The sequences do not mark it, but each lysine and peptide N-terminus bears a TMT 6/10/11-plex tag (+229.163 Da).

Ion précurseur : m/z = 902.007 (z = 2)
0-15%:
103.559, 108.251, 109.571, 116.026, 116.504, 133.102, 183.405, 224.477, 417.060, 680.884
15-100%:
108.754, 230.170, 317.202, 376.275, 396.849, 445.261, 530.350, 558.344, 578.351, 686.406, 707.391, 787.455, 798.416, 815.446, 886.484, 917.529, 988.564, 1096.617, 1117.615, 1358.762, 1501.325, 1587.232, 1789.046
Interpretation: SQLQEAPLEW[Oxidation]K (prob. 90%)
Mods: oxidation on W10
Explained intensity: 78%
Measured neutral mass: 1801.999 Da
Order not shown by the fragments: P7-L8
Peak annotations:
230.17: intact tag
317.20: b1+
376.28: y1+
445.26: b2+
530.35: a3+
558.34: b3+
578.35: y2+
686.41: b4+
707.39: y3+
787.46: a5+
798.42: b5-NH3+
815.45: b5+
886.48: b6+
917.53: y5+
988.56: y6+
1096.62: b8+
1117.62: y7+
1358.76: y9+

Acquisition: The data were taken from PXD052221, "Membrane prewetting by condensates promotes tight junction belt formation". Material from Canis lupus familiaris was analysed. APEX2 biotin-phenol labelling, SP3 digestion with trypsin, TMT10plex labelling, high-pH fractionation into 6 fractions, nanoLC on Orbitrap Fusion Lumos, data-dependent acquisition. Recorded for this sample: strain: MDCK-II. The protease used was trypsin. Spectra from Orbitrap Fusion Lumos.